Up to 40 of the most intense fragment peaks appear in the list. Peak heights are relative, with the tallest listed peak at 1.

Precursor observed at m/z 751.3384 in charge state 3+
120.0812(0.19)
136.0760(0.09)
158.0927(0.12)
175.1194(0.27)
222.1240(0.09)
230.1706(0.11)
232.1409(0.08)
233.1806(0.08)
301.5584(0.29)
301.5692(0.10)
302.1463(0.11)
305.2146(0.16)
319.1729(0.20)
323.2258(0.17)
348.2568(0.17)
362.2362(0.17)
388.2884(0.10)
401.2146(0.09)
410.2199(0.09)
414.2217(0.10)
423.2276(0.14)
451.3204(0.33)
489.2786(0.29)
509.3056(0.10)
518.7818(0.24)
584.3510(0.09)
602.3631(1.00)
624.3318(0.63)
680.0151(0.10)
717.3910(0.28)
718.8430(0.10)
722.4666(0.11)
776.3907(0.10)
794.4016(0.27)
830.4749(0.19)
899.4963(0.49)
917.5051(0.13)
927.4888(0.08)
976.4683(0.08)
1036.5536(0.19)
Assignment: [TMTpro]-GFDTS[Phospho]PEHS[Phospho]LDLGISGR
Reliability: 0.85
Alternative assignments: [TMTpro]-GFDT[Phospho]SPEHS[Phospho]LDLGISGR, probability 0.10
The site of the modification is ambiguous.
Precursor mass error: +2.2 ppm
Matched intensity: 66%
Source protein: E1A-binding protein p400 (Ep400, Q8CHI8)
Precursor neutral mass: 2250.993 Da
Order not fixed by the main ion series: T4-S9, G13-I14
Fragment assignments (best match):
| m/z | ion |
|---|---|
| 175.12 | y1 |
| 232.14 | y2 |
| 319.17 | y3 |
| 489.28 | y5 |
| 602.36 | y6 |
| 717.39 | y7 |
| 830.47 | y8 |
| 362.24 | b1 |
| 509.31 | b2 |
| 624.33 | b3 |
| 158.09 | y1-NH3 |
| 302.15 | y3-NH3 |
| 584.35 | y6-H2O |
| 899.50 | y9-H3PO4 |
| 1036.55 | y10-H3PO4 |
| 518.78 | y10-H3PO4++ |
| 794.40 | b5-H3PO4 |
| 120.08 | imm F |
| 305.21 | whole tag |

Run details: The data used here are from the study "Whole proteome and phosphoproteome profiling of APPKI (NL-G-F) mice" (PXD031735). Origin (species): Mus musculus. Sample conditions: material: brain. The peptides result from digestion with trypsin. The spectra come from Q Exactive HF, and fragmentation was by HCD.